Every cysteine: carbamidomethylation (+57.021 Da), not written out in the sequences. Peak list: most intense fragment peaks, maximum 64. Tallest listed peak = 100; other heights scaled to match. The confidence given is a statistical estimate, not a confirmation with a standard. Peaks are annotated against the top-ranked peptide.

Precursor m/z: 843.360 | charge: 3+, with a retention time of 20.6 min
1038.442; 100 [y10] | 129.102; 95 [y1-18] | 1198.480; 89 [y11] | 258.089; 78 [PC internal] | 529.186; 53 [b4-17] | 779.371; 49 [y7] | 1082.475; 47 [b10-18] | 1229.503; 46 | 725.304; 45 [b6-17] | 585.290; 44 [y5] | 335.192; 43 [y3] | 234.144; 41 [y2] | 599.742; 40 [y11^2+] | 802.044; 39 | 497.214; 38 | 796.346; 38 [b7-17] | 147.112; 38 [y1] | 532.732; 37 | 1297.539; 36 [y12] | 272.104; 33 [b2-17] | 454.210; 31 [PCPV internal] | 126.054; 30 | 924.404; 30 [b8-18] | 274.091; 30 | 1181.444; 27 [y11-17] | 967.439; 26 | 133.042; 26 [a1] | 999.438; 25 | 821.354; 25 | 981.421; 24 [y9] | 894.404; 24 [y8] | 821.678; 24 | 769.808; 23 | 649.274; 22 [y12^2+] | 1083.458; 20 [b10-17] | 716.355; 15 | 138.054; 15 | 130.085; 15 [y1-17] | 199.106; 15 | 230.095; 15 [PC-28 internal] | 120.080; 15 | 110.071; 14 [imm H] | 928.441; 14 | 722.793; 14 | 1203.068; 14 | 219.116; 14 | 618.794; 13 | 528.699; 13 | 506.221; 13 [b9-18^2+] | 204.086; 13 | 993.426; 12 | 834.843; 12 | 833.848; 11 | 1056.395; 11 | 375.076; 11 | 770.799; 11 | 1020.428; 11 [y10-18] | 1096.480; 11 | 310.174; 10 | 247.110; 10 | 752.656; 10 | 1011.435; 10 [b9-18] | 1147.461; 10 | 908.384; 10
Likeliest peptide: CKPCPVAQ(deam)SAMVCGSDGHSYTSK, 90%
Chemical formula: C102H162N30O37S4; Monoisotopic mass: 2527.0600 Da; Bond coverage: 10 of 22; From protein: Testican-1 (SPOCK1, Q08629); Residues: 136-158; Organism: Homo sapiens; Order taken from the database: C1-M11, G17-H18, S19-Y20

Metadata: Sample species: Homo sapiens. The fragmentation method was HCD.